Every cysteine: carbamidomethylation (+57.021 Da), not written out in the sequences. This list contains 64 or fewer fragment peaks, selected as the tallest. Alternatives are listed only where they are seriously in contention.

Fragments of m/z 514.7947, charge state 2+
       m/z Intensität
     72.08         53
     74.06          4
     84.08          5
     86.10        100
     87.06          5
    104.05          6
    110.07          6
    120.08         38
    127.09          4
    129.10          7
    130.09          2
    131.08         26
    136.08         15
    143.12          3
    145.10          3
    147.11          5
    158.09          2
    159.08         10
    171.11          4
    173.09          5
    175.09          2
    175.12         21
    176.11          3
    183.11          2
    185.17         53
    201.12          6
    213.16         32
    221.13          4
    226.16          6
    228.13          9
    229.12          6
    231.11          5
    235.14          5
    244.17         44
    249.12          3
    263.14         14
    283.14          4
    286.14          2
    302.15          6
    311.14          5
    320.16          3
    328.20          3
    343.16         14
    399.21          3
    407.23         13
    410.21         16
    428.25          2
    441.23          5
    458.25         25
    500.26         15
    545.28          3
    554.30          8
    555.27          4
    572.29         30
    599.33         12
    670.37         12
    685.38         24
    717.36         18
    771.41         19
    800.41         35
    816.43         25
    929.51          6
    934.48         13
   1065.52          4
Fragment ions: imm. V = 72.08; imm. K-17 = 84.08; imm. L/I = 86.10; imm. F = 120.08; y1-18 = 129.10; y1-17 = 130.09; imm. Y = 136.08; y1 = 147.11; a2 = 185.17; b2 = 213.16; y2-18 = 226.16; int(VY-28) = 235.14; y2 = 244.17; int(VY) = 263.14; int(YF-28) = 283.14; int(YF) = 311.14; y3 = 407.23; int(VYF) = 410.21; y4 = 554.30; y5 = 717.36; y6 = 816.43; y7 = 929.51
Interpretation: VLVYFYPK
Probability correct: 0.99
Alternatives: none found
Modified residues: none
Formula: C54H77N9O11
Calculated monoisotopic mass: 1027.5743 Da
Precursor mass error: +0.6 ppm
Bonds covered: 7 of 7
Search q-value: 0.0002
Measured neutral mass: 1027.575 Da
Residues the ladder does not order: none

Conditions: The sample is from Enterobacter cloacae. Experimental condition: strain: ATCC 23355; material: cell lysate; extract: streptavidin enrichment of click-labelled proteins. Enzyme: trypsin. MS used: Q Exactive Plus. Processing: isotope clusters collapsed and converted to charge 1; other peaks left as measured.